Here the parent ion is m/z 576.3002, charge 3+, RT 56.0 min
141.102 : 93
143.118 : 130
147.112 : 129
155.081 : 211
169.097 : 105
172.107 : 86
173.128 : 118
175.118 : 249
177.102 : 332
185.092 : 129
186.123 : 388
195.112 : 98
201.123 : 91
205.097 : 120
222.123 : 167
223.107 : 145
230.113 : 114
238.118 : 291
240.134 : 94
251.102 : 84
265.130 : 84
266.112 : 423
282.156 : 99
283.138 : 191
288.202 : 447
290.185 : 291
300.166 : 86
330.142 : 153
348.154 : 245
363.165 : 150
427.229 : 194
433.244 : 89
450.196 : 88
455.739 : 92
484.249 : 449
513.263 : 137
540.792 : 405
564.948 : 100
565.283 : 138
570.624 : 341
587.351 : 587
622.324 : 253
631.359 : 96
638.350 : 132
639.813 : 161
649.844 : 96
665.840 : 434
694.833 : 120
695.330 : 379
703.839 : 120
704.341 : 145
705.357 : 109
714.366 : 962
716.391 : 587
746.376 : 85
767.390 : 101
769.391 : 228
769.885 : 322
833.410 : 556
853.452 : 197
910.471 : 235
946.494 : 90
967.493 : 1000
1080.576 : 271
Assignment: (carb)-KQPSYIGGHEGLELR - 0.99
Theoretical neutral mass: 1725.8798 Da; Precursor error: -0.6 ppm; Backbone bonds with an ion: 12 of 14; Protein's organism: Homo sapiens; Order not shown by the fragments: G11-E13
Annotated peaks:
b1	172.107
y1	175.118
internal-PS	185.092
internal-SY-CO	223.107
internal-SY	251.102
b2-H2O	282.156
b2-NH3	283.138
y2	288.202
b2	300.166
internal-PSY-H2O	330.142
internal-PSY	348.154
y7^2	427.229
y8^2	455.739
b4	484.249
y10^2	540.792
parent-NH3^3	570.624
y5	587.351
y11^2	622.324
y12^2	665.840
y13-H2O^2	705.357
y13^2	714.366
y6	716.391
y14-H2O^2	769.391
y14-NH3^2	769.885
y7	853.452
y8	910.471
y9	967.493
y10	1080.576

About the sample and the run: In terms of species, the sample is from Homo sapiens. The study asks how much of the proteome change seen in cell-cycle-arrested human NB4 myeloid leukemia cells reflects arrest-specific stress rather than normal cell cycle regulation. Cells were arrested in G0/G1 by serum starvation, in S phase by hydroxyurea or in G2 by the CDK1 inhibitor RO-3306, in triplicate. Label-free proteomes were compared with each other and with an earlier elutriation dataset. Experimental condition: strain: NB4; material: cells; medium: RPMI-1640; method: label-free nanoLC-MS/MS, Q Exactive, Top10 HCD. Digest: trypsin. The technique used to fragment the peptides was HCD.